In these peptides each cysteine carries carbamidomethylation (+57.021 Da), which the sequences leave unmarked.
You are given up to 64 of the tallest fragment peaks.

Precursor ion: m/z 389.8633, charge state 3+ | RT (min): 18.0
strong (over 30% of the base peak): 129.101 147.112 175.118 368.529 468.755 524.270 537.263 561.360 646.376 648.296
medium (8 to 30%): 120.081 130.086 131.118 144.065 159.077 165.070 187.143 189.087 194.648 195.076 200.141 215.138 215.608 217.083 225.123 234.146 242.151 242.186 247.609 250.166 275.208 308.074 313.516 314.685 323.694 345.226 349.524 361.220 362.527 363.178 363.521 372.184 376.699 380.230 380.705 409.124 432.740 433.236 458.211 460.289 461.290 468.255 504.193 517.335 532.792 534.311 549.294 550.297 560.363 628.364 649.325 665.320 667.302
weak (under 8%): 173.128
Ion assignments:
129.101,y1-18
147.112,y1
368.529,prec-64^3+
646.376,y5
130.086,y1-17
517.335,y4
275.208,y2
194.648,y3^2+
314.685,y5-18^2+
308.074,b2
250.166,y4-18^2+
409.124,b3
458.211,b4-64
628.364,y5-18
380.230,y6^2+
323.694,y5^2+
504.193,b4-18
Matches:
1) M[Oxidation]CTIEELKK, confident, 99%
Mods: oxidation on M1
Mass error: +0.5 ppm
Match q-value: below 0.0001
Residues the ladder does not order: M1-C2

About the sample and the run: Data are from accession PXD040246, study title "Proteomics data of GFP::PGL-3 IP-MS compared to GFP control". Sample species: Caenorhabditis elegans. For digestion, trypsin was used. Instrument and fragmentation method: Orbitrap Exploris 480, HCD.